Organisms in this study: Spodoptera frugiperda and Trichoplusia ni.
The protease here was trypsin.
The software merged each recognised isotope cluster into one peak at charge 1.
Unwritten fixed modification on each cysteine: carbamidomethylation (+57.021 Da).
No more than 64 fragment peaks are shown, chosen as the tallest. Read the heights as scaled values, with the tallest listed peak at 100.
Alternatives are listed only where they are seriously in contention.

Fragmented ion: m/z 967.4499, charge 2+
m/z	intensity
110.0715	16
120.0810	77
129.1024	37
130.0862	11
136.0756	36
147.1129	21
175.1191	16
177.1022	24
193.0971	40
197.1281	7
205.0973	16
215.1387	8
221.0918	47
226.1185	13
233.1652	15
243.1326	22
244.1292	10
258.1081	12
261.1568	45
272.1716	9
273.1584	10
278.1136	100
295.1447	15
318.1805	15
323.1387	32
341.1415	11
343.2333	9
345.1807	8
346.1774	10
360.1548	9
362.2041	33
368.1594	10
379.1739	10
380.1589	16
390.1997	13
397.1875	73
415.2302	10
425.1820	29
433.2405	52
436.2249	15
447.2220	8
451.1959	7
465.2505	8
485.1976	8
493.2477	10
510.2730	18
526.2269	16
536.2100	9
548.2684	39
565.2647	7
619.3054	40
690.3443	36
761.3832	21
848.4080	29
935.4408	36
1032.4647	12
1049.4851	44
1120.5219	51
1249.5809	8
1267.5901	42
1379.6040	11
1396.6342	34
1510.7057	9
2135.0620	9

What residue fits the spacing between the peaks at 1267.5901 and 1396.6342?
The interval measures 129.0441 and matches glutamate (E), residue mass 129.0426.

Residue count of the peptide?
19 residues.

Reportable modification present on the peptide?
No, none.

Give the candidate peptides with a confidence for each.
  GYGFIEFANSSAAADATNK, probability 99%

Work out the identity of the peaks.
147.1129: y1
261.1568: y2
362.2041: y3
433.2405: y4
548.2684: y5
619.3054: y6
690.3443: y7
761.3832: y8
848.4080: y9
935.4408: y10
1049.4851: y11
1120.5219: y12
1267.5901: y13
1396.6342: y14
221.0918: b2
278.1136: b3
425.1820: b4
129.1024: y1-H2O
130.0862: y1-NH3
244.1292: y2-NH3
345.1807: y3-NH3
415.2302: y4-H2O
1032.4647: y11-NH3
1249.5809: y13-H2O
1379.6040: y14-NH3
193.0971: a2
397.1875: a4
177.1022: int(GF-CO)
205.0973: int(GF)
215.1387: int(IE-CO)
243.1326: int(IE)
258.1081: int(AAD)
318.1805: int(GFI)
368.1594: int(YGF)
390.1997: int(FIE)
447.2220: int(GFIE)
120.0810: imm. F
136.0756: imm. Y

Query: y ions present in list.
y1, y2, y3, y4, y5, y6, y7, y8, y9, y10, y11, y12, y13 and y14.